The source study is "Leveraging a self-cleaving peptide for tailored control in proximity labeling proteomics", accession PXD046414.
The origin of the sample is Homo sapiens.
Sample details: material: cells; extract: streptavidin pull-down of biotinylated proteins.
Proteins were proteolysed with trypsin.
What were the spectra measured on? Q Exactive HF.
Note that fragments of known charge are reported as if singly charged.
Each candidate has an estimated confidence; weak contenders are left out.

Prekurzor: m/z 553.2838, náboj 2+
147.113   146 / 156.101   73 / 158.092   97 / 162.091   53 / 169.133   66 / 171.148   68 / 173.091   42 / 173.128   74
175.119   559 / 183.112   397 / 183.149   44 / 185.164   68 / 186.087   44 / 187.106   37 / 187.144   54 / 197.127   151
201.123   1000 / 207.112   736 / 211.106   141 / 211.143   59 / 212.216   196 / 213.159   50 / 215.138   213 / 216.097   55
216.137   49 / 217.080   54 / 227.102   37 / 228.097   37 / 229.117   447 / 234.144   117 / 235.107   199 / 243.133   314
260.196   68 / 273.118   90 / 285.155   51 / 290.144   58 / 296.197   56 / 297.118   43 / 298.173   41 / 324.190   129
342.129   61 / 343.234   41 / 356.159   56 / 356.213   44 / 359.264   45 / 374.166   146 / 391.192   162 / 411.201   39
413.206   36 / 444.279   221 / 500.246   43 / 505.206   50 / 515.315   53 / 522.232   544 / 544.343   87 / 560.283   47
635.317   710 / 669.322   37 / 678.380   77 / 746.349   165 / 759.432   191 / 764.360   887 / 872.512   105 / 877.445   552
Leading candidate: EVIEIMTDR (prob. 99%)
Monoisotopic mass: 1104.5485 Da; Error: +4.1 ppm; Cleavages seen: 7 of 8; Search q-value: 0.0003; Observed mass: 1104.553 Da; Residues the ladder does not order: E1-V2
Explained peaks: 158.092 (y1-NH3), 175.119 (y1), 185.164 (internal VI-CO), 201.123 (a2), 211.106 (b2-H2O), 213.159 (internal VI), 215.138 (internal IE-CO), 217.080 (internal TD), 229.117 (b2), 243.133 (internal IE), 273.118 (y2-NH3), 290.144 (y2), 324.190 (b3-H2O), 374.166 (y3-NH3), 391.192 (y3), 505.206 (y4-NH3), 522.232 (y4), 635.317 (y5), 746.349 (y6-H2O), 764.360 (y6), 877.445 (y7)